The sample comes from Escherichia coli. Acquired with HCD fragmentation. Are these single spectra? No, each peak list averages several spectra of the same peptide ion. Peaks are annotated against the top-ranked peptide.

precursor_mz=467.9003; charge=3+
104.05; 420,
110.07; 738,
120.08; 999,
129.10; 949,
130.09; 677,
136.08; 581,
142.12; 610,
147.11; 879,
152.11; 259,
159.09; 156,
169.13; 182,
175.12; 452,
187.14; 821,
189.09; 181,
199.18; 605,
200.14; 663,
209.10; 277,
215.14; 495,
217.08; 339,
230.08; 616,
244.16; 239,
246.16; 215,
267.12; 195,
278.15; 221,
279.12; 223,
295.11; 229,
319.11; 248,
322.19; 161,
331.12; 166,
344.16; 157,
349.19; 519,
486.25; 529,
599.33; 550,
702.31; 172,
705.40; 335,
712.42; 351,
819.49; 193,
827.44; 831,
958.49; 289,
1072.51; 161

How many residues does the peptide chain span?
Number of residues: 12.

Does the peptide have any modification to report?
Negative.

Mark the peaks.
- y1 +K, 147.11
- y2 +M, 278.15
- y3 +A, 349.19
- y4 +H, 486.25
- y5 +L, 599.33
- y6 +I, 712.42
- y7 +D, 827.44
- y8 +M, 958.49
- b2 +LT, 215.14
- y1-H2O, 129.10
- y1-NH3, 130.09
- a2, 187.14
- internal-TD-CO, 189.09
- internal-HA, 209.10
- internal-TD, 217.08
- internal-DN, 230.08
- internal-LHA, 322.19
- internal-TDN, 331.12
- imm(M), 104.05
- imm(H), 110.07

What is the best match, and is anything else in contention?
LTDNMDILHAMK
Estimated confidence: 99%

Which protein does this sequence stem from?
ATP-dependent zinc metalloprotease FtsH (ftsH, P0AAI3), residues 564 to 575.

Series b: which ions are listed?
b2.